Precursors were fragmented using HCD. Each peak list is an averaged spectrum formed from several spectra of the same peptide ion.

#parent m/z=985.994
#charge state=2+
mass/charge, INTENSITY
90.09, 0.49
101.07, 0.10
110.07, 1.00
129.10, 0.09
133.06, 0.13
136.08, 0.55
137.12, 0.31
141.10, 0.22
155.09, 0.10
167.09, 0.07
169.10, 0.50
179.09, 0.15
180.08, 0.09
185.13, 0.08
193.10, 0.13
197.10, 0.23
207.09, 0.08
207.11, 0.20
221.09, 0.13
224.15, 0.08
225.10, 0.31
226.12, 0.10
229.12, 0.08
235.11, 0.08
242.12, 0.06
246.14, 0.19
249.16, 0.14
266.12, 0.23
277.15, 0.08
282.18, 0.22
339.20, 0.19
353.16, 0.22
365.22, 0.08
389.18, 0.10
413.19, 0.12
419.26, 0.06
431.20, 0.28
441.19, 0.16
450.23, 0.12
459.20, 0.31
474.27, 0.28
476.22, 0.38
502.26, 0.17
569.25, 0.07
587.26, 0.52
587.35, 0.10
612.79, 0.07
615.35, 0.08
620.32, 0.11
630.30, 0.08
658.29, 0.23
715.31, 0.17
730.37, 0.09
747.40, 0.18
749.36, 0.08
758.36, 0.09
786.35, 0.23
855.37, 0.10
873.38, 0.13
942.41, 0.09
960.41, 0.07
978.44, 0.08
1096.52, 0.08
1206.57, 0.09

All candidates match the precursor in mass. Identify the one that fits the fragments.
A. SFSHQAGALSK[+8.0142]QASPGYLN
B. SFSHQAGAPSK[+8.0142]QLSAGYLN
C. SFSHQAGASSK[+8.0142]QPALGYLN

Best fit: C

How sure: 99%
Interpreted peaks: y1 = 133.06, y2 = 246.14, y7 = 747.40, b2 = 235.11, b4 = 459.20, b5 = 587.26, b6 = 658.29, b7 = 715.31, b8 = 786.35, b9 = 873.38, b10 = 960.41, b11 = 1096.52, b12^2 = 612.79, y2-NH3 = 229.12, y7-NH3 = 730.37, y12-NH3^2 = 620.32, b4-H2O = 441.19, b5-H2O = 569.25, b9-H2O = 855.37, b10-H2O = 942.41, b12-H2O = 1206.57, a2 = 207.11, a4 = 431.20, a6 = 630.30, a8 = 758.36, internal PA-CO = 141.10, internal PA = 169.10, internal AL = 185.13, internal GY-CO = 193.10, internal SH-CO = 197.10, internal SH-H2O = 207.09, internal GY = 221.09, internal SK[+8.0142] = 224.15, internal SH = 225.10, internal QP = 226.12, internal YL-CO = 249.16, internal HQ = 266.12, internal YL = 277.15, internal PAL = 282.18, internal PALG = 339.20, internal SHQ = 353.16, internal PALGY = 502.26, internal PALGYL = 615.35, immonium Q = 101.07, immonium H = 110.07, immonium Y = 136.08